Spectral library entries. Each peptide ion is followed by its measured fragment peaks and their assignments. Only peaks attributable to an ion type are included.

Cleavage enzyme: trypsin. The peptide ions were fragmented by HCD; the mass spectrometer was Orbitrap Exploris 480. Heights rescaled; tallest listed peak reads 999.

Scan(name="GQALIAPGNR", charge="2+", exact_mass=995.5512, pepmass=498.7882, mzs=[101.071,157.134,169.062,175.120,185.129,186.088,240.098,257.126,298.214,342.217,353.184,370.209,426.211,443.239,514.276,627.361,740.445,811.483], intensities=[98,51,211,169,65,661,58,714,47,70,58,161,103,620,933,999,474,639], ion=["imm Q","int AL-CO","b2-NH3","y1","int AL","b2","b3-NH3","b3","int ALI","a4","b4-NH3","b4","y4-NH3","y4","y5","y6","y7","y8"])
P(correct): 0.99

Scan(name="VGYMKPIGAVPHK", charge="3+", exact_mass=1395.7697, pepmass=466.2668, mzs=[104.053,110.072,129.103,130.087,136.076,147.113,157.098,183.151,193.098,207.125,211.145,221.094,235.120,260.145,266.163,284.173,320.164,339.206,352.135,363.218,381.227,409.750,423.209,438.275,473.799,480.293,539.320,551.333,579.299,608.356,620.854,649.361,721.442,789.437,818.495,917.499,946.581], intensities=[153,32,951,32,268,76,190,62,75,47,25,122,207,278,47,105,55,49,55,126,740,116,28,70,203,50,54,44,19,253,94,587,49,19,999,214,88], ion=["imm M","imm H","a2","y1-NH3","imm Y","y1","b2","int PI-CO","int GY-CO","int PH-CO","int PI","int GY","int PH","int MK","y2-H2O","y2","b3","int PIGA","int GYM","y3-H2O","y3","y8++","int YMK","int PIGAV","y9++","y4","y10++","y5","b5","y6","y11++","y12++","y7","b7","y8","b9","y9"])
P(correct): 0.99

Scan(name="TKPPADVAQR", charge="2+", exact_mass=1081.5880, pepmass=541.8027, mzs=[175.120,212.141,230.151,378.706,381.181,427.232,473.283,588.309,659.351,756.405,836.438,853.458], intensities=[36,18,55,168,14,999,36,20,41,209,12,358], ion=["y1","b2-H2O","b2","y7++","int PPAD","y8++","y4","y5","y6","y7","y8-NH3","y8"])
P(correct): 0.99

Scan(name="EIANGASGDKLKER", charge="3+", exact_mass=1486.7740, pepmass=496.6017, mzs=[102.056,129.067,172.074,175.120,186.089,215.140,225.124,243.110,243.136,296.163,304.164,337.225,423.250,432.261,457.762,466.765,502.281,521.792,530.793,545.344,578.812,579.302,587.817,614.332,614.822,623.335,673.442,679.882,788.464,845.489,932.524,1003.578,1060.570], intensities=[42,112,43,111,97,646,95,82,88,51,34,55,62,80,34,491,217,71,761,70,33,326,514,86,504,999,112,33,38,102,235,32,39], ion=["a1","int GA","int NG","y1","int AN","a2","b2-H2O","int ANG","b2","b3-H2O","y2","y5++","y7++","y3","y8-H2O++","y8++","y9++","y10-H2O++","y10++","y4","y11-H2O++","y11-NH3++","y11++","y12-H2O++","y12-NH3++","y12++","y5","y13++","y6","y7","y8","y9","y10"])
P(correct): 0.99

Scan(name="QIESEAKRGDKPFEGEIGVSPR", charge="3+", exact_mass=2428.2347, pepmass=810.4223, mzs=[101.071,175.121,214.156,224.141,242.152,353.185,359.207,515.297,548.776,549.270,594.309,612.833,613.318,621.831,628.383,658.357,661.842,687.026,734.888,735.381,743.885,744.390,757.413,767.737,804.429,804.753,808.402,814.448,822.440,892.926,901.440,921.998,943.485,986.517,1030.030,1086.065,1090.571,1094.563,1114.558,1187.607,1225.633,1315.699], intensities=[14,14,113,19,25,12,21,68,33,22,57,14,46,45,36,44,22,19,14,42,24,27,15,25,427,999,23,79,16,16,25,30,61,35,75,41,16,192,26,59,24,16], ion=["a1","y1","a2","b2-H2O","b2","b3-H2O","y3","y5","b10-H2O++","b10-NH3++","y11++","b11-H2O++","b11-NH3++","b11++","y6","y12++","b12-NH3++","y19+++","b13-H2O++","b13-NH3++","b13++","y14++","y7","y21+++","p-H2O+++","p-NH3+++","b14++","y8","y15++","b16-NH3++","b16++","y17++","y9","y18++","y19++","y20-NH3++","y10","y20++","b10","y11","b11-NH3","y12"])
P(correct): 0.99